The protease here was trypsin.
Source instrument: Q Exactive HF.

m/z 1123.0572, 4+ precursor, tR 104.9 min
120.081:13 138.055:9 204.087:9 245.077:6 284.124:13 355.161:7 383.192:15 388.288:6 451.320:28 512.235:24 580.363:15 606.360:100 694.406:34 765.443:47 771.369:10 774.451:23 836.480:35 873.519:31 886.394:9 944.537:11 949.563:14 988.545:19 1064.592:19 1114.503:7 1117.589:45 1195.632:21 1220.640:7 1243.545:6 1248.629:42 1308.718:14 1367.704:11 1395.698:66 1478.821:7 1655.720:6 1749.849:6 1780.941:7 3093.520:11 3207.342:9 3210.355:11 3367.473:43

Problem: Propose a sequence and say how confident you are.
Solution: [+42.0106]-MK[+304.2071]PAVDEMFPEGAGPYVDLDEAGGSTGLLMDLAANEK[+304.2071], probability 99%

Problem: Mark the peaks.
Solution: 606.360 is b2, 1395.698 is b9, 765.443 is y4, 1117.589 is b7, 1248.629 is b8, 836.480 is y5, 694.406 is y3, 873.519 is b5, 451.320 is y1, 512.235 is int PAVDE, 774.451 is b4, 1195.632 is y8, 1064.592 is y7, 988.545 is b6, 580.363 is y2, 383.192 is int PAVD, 949.563 is y6, 1308.718 is y9, 120.081 is immonium F, 284.124 is int PEG, 1367.704 is a9, 1478.821 is y11, 1220.640 is a8, 1780.941 is y15, 355.161 is int PEGA, 245.077 is int DE, 1749.849 is b13